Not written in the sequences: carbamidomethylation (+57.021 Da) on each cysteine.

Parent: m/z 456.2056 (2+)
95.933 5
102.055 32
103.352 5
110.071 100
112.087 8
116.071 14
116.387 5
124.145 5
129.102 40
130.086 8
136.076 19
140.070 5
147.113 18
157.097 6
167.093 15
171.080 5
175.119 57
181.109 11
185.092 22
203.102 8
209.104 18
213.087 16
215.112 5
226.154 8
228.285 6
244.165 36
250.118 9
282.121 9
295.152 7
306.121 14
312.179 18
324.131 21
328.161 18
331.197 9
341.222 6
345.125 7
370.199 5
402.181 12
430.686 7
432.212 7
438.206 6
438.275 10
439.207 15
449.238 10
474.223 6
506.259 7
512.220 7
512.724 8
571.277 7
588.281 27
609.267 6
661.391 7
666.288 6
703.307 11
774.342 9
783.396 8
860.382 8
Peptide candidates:
1. HADPCSPK (firm)
Elemental formula: C37H58N12O13S | Intensity explained: 43% | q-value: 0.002 | Peptide ends: one end was not made by the enzyme | Stretches of unproven order: P4-C5
Peak assignments: y1+ at 147.113, y2+ at 244.165, y3+ at 331.197, y5+ at 588.281, y6+ at 703.307, y7+ at 774.342, b2+ at 209.104, b3+ at 324.131, y1-H2O+ at 129.102, y1-NH3+ at 130.086, y2-H2O+ at 226.154, b3-H2O+ at 306.121, a2+ at 181.109, internal-PCS at 345.125, imm H at 110.071

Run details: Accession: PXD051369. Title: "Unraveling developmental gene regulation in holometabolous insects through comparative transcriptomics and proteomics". This one is from Bombyx mori. Experimental condition: material: whole animal; time: egg, freshly laid (white); stage: egg. Protease: trypsin. Instrument: Orbitrap Exploris 480, HCD.